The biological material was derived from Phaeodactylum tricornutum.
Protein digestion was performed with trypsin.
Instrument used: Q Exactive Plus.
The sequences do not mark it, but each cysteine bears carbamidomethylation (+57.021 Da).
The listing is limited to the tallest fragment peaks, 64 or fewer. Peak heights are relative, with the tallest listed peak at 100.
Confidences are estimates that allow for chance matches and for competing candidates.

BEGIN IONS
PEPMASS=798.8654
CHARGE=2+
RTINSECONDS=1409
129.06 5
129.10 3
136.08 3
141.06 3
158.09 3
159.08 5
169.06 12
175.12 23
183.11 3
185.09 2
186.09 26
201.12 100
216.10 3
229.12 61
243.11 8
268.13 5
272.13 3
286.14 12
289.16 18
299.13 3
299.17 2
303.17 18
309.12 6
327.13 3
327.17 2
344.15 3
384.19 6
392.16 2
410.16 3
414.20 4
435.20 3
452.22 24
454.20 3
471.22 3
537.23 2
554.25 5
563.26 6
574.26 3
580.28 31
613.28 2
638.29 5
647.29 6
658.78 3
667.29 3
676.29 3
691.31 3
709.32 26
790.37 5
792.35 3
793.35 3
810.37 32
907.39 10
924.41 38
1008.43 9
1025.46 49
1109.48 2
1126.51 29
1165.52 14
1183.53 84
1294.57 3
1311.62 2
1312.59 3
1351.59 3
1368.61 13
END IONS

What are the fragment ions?
- y1 +R, 175.12
- y2 +N, 289.16
- y3 +Y, 452.22
- y4 +Q, 580.28
- y5 +E, 709.32
- y6 +T, 810.37
- y7 +N, 924.41
- y8 +T, 1025.46
- y9 +T, 1126.51
- y10 +G, 1183.53
- y12 +GQ, 1368.61
- b2 +DL, 229.12
- b3 +G, 286.14
- b4 +Q, 414.20
- b5 +G, 471.22
- y1-NH3, 158.09
- y2-NH3, 272.13
- y3-NH3, 435.20
- y4-NH3, 563.26
- y5-H2O, 691.31
- y7-NH3, 907.39
- y8-NH3, 1008.43
- y9-NH3, 1109.48
- y10-H2O, 1165.52
- y11-NH3, 1294.57
- y11-H2O²⁺, 647.29
- y12-NH3, 1351.59
- y12-NH3²⁺, 676.29
- b3-H2O, 268.13
- b6-H2O, 554.25
- a2, 201.12
- internal GT-H2O, 141.06
- internal GT, 159.08
- internal GQ, 186.09
- internal TN, 216.10
- internal GQG, 243.11
- internal LGQ, 299.17
- internal GQGT, 344.15
- Y immonium, 136.08

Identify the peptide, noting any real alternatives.
DLGQGTTNTEQYNR
How sure: 99%

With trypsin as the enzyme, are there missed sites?
None were missed.

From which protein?
Squalene synthase (PTTT1_LOCUS10173, A0A8J9SQZ5), residues 126 to 139.

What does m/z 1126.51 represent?
The ion y9 accounts for m/z 1126.51: the last 9 residues (TTNTEQYNR), charge 1+.